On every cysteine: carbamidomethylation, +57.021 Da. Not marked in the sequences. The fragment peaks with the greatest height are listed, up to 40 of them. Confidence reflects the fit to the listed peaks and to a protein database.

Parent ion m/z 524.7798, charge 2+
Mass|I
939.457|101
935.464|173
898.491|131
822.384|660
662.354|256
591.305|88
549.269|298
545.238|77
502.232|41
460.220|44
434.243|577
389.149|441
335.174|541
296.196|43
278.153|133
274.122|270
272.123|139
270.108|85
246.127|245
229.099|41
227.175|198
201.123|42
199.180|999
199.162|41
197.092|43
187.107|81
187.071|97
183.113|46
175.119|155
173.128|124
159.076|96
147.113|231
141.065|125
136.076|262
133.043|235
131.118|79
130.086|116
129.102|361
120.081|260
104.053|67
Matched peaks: 104.053 is imm M, 129.102 is y1-H2O, 130.086 is y1-NH3, 133.043 is imm C(cam), 147.113 is y1, 199.180 is a2, 227.175 is b2, 246.127 is int(LC-CO), 272.123 is int(DVG), 274.122 is int(LC), 278.153 is y2, 335.174 is y3, 389.149 is int(CLD), 434.243 is y4, 502.232 is int(LCLD), 549.269 is y5, 662.354 is y6, 822.384 is y7, 935.464 is y8
Likeliest peptide: ILCLDVGMK
Estimated probability: 99%
PTMs: only the fixed ones
Formula: C45H81N11O13S2
Mass error: -0.6 ppm
Share of listed intensity explained: 74%
Bonds covered: 8 of 8
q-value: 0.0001
From protein: Multifunctional protein pyr-3 (pyr-3, Q7S8A6)
Position in protein: 229-237
Neutral mass: 1047.545 Da
Stretches of unproven order: none

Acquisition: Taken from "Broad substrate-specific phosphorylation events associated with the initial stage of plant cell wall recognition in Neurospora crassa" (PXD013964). In terms of species, the sample is from Neurospora crassa. The sample: strain: FGSC 2489; genotype: wild type; medium: Vogel's salts, pre-grown on 2% sucrose; treatment: glucomannodextrins; dose: 2 mM; time: 2 minute. Digestion was done with trypsin. Run on Q Exactive.